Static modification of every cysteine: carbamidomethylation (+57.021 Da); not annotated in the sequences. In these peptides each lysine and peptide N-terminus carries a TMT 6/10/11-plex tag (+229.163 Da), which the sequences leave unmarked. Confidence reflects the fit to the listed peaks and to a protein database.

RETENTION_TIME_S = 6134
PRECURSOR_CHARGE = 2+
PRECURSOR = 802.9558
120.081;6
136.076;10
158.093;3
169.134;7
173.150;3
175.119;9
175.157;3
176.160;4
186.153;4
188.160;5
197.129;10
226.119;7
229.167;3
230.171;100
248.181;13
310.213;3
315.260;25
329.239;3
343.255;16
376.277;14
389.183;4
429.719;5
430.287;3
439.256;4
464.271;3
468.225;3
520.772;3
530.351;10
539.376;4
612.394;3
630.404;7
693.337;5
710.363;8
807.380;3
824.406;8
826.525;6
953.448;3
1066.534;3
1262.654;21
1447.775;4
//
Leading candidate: IPVIENPQYFR
Certainty: 99%
Error: +2.8 ppm | Explained intensity: 66% | Cleavages seen: 6 of 10 | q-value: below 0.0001 | Protein: NT-3 growth factor receptor (Ntrk3, Q6VNS1) | Residues: 508-518 | Organism: Mus musculus | Neutral mass: 1603.897 Da | Order not shown by the fragments: P2-V3, P7-F10
Matched peaks: {"175.12": "y1+", "710.36": "y5+", "824.41": "y6+", "953.45": "y7+", "1066.53": "y8+", "1262.65": "y10+", "343.26": "b1+", "539.38": "b3+", "158.09": "y1-NH3+", "468.23": "y3-NH3+", "693.34": "y5-NH3+", "807.38": "y6-NH3+", "315.26": "a1+", "310.21": "PVI internal", "389.18": "PQY internal", "439.26": "PVIE internal", "120.08": "imm(F)", "136.08": "imm(Y)", "230.17": "whole tag"}

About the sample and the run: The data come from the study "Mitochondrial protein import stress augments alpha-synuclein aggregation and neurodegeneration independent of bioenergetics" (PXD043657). The sample derives from Mus musculus. Conditions of this sample: material: spinal cord, Triton X-100 insoluble fraction; extract: 0.5% Triton X-100 insoluble fraction. Digest: trypsin. The data come from Orbitrap Fusion Lumos.